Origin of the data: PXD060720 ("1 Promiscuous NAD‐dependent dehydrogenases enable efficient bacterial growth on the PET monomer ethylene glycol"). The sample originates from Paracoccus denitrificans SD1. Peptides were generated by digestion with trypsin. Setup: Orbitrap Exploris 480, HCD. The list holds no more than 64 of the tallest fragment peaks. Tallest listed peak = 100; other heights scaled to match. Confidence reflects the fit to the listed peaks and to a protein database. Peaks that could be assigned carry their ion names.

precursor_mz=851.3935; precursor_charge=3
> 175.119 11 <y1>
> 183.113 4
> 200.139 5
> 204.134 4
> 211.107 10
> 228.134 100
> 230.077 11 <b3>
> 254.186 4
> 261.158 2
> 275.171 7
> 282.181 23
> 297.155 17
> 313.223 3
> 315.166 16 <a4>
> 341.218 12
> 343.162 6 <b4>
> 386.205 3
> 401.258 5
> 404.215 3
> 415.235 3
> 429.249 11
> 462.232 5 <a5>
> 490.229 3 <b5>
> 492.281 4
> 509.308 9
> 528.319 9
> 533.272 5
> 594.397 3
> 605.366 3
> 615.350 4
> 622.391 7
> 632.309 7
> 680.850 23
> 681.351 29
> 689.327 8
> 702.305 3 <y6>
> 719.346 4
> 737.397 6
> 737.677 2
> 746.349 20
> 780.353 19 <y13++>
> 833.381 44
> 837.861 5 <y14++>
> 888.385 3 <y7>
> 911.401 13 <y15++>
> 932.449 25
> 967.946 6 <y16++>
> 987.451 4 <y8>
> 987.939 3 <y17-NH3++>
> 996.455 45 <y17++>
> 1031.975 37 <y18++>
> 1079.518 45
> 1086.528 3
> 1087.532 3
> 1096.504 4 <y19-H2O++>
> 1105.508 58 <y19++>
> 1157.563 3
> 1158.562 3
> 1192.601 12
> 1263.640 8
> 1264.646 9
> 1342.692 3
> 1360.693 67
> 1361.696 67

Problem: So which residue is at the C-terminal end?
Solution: R (arginine).

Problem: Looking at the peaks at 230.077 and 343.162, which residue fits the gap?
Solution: Observed difference: 113.085. Matching residue: leucine or isoleucine (L/I). Residue mass: 113.084.

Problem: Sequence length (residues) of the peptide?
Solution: Peptide length = 23 residues.

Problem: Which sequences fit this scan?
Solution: GDGIFAGLFDTGREEVWMSHGDR, probability 0.99
Another precursor seems to contribute: LNIPAIFVSGGPMEAGK/2 at m/z 850.95, with y2 204.134, b2 228.134, y3 275.171, b3 341.218, y4 404.215, b5 509.308, b6 622.391, y6 632.309, y7 689.327, y8 746.349, y9 833.381, y10 932.449, y11 1079.518, y12 1192.601, y13 1263.640, y14 1360.693